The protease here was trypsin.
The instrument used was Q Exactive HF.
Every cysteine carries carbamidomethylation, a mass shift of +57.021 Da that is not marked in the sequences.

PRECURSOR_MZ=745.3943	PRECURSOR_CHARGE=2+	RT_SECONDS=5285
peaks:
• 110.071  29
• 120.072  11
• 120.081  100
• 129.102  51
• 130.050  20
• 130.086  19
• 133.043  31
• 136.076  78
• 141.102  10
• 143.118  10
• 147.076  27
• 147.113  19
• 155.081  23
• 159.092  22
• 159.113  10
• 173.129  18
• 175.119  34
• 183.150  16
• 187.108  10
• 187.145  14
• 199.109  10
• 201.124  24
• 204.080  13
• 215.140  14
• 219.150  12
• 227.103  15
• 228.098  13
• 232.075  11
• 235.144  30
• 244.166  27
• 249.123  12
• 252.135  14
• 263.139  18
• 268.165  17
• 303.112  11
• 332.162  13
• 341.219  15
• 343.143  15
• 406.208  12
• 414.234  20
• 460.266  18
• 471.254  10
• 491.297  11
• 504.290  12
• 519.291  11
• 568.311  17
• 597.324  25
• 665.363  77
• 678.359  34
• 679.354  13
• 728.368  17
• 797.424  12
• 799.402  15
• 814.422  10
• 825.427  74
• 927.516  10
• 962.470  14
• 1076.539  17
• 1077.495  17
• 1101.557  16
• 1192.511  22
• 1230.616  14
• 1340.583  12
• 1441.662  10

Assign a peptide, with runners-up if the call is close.
DGLLAHAFPPGPGIQ
How sure: 99%

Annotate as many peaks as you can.
147.076 [y1], 414.234 [y4], 471.254 [y5], 568.311 [y6], 665.363 [y7], 678.359 [b7], 825.427 [b8], 1076.539 [b11], 1230.616 [b13], 130.050 [y1-17], 679.354 [y14-17^2], 252.135 [internal PPG], 268.165 [internal PGI], 406.208 [internal PPGPG], 519.291 [internal PPGPGI], 110.071 [immonium H], 120.081 [immonium F]

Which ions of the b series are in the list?
b7, b8, b11 and b13.

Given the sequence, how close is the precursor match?
The mass error is +1.0 ppm, as the calculated m/z is 745.3935.